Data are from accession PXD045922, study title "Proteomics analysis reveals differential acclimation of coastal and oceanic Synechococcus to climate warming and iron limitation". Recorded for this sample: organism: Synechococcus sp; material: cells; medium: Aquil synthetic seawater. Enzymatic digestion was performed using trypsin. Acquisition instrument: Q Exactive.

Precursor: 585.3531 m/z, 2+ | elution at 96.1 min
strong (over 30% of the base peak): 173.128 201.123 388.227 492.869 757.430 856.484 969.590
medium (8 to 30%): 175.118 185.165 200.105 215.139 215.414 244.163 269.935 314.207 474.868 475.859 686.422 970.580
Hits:
#1 TVLVQQLGGVR	99%
Elemental formula: C51H92N16O15; Calculated mass: 1168.6928 Da; Intensity explained: 59%; Bond coverage: 5 of 10; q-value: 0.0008; Measured neutral mass: 1168.692 Da; Order not fixed by the main ion series: T1-V2, Q5-L7, G8-V10
Assigned peaks:
201.123  b2
173.128  a2
757.430  y7
969.590  y9
388.227  y4
314.207  b3
175.118  y1